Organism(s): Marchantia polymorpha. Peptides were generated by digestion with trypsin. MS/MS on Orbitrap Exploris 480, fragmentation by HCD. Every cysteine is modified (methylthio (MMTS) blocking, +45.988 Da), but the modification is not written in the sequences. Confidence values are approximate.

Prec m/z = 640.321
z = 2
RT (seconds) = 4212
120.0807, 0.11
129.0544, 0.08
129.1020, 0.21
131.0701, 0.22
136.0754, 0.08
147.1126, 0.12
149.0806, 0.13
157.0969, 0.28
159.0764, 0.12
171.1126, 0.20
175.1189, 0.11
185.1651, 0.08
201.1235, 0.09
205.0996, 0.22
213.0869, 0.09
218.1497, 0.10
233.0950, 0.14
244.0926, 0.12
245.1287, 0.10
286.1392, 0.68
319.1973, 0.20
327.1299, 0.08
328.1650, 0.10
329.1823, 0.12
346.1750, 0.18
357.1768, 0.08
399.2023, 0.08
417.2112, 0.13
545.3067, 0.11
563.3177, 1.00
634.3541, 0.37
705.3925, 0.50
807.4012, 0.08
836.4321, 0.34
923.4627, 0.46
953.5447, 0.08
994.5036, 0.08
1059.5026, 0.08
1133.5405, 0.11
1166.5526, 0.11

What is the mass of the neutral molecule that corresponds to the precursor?
1278.627 Da [(m/z − 1.00728) × 2].

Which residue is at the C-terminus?
It is lysine (K).

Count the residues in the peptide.
The peptide has 13 residues.

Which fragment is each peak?
120.0807 imm. F
129.1020 y(1)-H2O
147.1126 y(1)
159.0764 internal AS
171.1126 b(2)
201.1235 y(2)-NH3
218.1497 y(2)
244.0926 internal GDA
245.1287 internal PF
286.1392 b(3)
319.1973 y(3)
328.1650 internal PFT-H2O
329.1823 a(4)
346.1750 internal PFT
357.1768 b(4)
417.2112 internal APFT
545.3067 y(5)-H2O
563.3177 y(5)
634.3541 y(6)
705.3925 y(7)
836.4321 y(8)
923.4627 y(9)
994.5036 y(10)
1166.5526 y(12)

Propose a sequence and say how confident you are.
1) LGDASMAAPFTAK [99%]

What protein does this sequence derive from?
Cation-transporting ATPase (AXG93_1200s1680, A0A176WM28), residues 981 to 993.

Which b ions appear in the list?
b2, b3 and b4.

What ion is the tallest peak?
Identity of m/z 563.3177: y(5) - the last 5 residues (PFTAK), charge 1+.